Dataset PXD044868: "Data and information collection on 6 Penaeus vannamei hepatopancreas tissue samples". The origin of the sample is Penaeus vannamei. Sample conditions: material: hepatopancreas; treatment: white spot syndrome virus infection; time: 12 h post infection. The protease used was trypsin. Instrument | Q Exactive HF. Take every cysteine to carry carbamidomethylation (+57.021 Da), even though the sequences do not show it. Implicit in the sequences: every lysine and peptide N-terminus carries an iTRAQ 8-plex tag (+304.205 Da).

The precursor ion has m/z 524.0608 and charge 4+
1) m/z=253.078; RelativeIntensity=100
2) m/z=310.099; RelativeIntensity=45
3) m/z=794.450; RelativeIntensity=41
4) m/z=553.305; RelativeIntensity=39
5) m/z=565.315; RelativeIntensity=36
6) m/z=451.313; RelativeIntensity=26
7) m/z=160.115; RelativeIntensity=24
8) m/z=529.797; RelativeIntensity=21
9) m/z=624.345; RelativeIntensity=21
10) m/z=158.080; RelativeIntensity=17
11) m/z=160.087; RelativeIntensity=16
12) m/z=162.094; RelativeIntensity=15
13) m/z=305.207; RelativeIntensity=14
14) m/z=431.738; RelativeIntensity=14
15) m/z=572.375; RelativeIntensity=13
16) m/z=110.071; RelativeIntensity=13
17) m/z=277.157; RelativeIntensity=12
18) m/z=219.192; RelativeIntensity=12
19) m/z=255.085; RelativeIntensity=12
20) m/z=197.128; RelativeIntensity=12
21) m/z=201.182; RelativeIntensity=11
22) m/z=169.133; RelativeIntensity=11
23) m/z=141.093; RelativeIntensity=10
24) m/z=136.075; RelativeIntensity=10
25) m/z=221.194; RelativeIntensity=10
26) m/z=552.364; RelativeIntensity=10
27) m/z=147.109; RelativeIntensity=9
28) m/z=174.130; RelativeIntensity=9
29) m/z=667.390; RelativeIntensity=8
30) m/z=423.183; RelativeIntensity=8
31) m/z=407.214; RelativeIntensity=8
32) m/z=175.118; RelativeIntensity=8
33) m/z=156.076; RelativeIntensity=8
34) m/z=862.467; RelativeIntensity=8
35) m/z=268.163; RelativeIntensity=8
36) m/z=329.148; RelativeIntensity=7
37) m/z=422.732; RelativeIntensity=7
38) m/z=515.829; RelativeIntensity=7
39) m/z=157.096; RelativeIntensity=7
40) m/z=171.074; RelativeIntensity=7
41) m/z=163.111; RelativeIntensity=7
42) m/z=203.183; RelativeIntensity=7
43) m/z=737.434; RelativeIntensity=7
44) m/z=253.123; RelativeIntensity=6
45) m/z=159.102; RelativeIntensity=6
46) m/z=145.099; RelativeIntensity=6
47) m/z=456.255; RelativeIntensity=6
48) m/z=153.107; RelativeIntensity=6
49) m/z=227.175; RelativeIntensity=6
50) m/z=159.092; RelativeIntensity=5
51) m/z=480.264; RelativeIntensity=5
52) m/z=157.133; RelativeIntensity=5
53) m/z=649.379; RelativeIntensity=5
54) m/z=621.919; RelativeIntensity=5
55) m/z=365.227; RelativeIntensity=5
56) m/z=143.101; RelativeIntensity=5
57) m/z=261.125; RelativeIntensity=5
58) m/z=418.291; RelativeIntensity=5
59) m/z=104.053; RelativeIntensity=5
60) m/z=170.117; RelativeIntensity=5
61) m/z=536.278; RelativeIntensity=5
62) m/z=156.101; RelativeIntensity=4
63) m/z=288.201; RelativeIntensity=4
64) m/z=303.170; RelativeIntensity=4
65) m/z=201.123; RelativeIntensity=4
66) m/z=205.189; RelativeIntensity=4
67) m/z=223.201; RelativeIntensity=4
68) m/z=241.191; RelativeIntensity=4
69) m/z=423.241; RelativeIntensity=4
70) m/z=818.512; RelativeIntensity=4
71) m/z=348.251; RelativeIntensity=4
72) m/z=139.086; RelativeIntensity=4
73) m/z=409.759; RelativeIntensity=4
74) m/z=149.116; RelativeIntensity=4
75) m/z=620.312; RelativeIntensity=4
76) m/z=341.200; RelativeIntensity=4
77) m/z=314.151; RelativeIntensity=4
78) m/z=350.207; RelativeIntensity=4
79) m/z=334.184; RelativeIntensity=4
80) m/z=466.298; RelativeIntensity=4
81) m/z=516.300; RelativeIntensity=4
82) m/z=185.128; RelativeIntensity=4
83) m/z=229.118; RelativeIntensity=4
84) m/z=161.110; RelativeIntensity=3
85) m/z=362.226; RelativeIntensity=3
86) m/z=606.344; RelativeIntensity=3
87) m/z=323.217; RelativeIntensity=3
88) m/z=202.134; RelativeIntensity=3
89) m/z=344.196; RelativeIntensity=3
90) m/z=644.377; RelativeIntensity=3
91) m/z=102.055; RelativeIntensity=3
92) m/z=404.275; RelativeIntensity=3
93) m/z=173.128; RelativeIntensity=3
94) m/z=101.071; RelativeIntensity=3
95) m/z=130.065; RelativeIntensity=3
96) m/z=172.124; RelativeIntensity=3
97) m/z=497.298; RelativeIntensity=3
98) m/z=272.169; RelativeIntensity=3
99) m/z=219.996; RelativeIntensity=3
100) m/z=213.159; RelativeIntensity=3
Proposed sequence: IGHSYPVAIALDTK, 99%
Modifications: only the fixed ones
Elemental formula: C82[13C]14H157N23[15N]2O26
Intensity explained: 19%
Measured neutral mass: 2092.214 Da
What each peak is:
| m/z | ion |
|---|---|
| 451.313 | y1 |
| 552.364 | y2 |
| 667.390 | y3 |
| 418.291 | b1 |
| 350.207 | b4++ |
| 862.467 | b5 |
| 431.738 | b5++ |
| 480.264 | b6++ |
| 529.797 | b7++ |
| 565.315 | b8++ |
| 649.379 | y3-H2O |
| 341.200 | b4-H2O++ |
| 422.732 | b5-H2O++ |
| 110.071 | imm. H |
| 136.075 | imm. Y |